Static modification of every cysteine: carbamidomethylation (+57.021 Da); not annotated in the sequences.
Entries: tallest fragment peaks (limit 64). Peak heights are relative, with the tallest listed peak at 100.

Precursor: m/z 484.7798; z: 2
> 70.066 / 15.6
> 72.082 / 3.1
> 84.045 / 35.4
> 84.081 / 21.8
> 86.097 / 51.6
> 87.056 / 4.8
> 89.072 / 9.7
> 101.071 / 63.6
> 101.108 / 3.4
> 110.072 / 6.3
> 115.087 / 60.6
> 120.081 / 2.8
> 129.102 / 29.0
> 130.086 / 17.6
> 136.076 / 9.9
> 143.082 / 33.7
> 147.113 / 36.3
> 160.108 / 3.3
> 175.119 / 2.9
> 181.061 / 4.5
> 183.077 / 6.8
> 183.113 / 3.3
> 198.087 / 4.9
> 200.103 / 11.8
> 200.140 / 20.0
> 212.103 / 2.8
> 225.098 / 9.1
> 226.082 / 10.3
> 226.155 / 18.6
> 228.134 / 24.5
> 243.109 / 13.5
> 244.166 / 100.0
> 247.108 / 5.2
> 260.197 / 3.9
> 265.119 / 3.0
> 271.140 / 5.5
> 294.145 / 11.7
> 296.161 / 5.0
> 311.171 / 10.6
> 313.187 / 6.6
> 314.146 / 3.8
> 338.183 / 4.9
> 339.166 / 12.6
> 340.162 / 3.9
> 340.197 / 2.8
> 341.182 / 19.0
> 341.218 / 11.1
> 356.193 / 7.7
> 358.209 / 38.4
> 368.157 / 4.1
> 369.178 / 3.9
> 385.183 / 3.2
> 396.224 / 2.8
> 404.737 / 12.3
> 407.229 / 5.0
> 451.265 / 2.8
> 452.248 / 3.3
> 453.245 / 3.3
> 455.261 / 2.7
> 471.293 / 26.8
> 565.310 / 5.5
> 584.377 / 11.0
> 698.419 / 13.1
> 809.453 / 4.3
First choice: AAQNILNPK (confidence 99%)
Molecular formula: C42H73N13O13 | Calculated monoisotopic mass: 967.5451 Da | Precursor error: -0.0 ppm | Matched intensity: 80% | Bond coverage: 7 of 8 | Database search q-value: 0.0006 | Neutral mass: 967.545 Da
Matched peaks:
* 244.166 = y2
* 101.071 = Q immonium
* 115.087 = a2
* 86.097 = L/I immonium
* 358.209 = y3
* 147.113 = y1
* 84.045 = Q-17 immonium
* 143.082 = b2
* 129.102 = y1-18
* 471.293 = y4
* 228.134 = internal NI
* 84.081 = K-17 immonium
* 200.140 = internal NI-28
* 341.182 = y3-17
* 226.155 = y2-18
* 130.086 = y1-17
* 70.066 = P immonium
* 243.109 = internal QN
* 698.419 = y6
* 200.103 = internal AQ
* 341.218 = internal NIL
* 584.377 = y5
* 356.193 = internal QNI
* 271.140 = b3
* 87.056 = N immonium
* 809.453 = y7-17
* 368.157 = b4-17
* 314.146 = internal AQN
* 101.108 = K immonium
* 385.183 = b4
* 212.103 = internal NP
* 340.197 = y3-18
* 455.261 = internal NILN

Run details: The sample was sourced from Staphylococcus aureus. Conditions of this sample: strain: SA191REV (sequence type 239); material: cells; medium: LB. Proteins were proteolysed with trypsin. These spectra were measured on Q Exactive HF.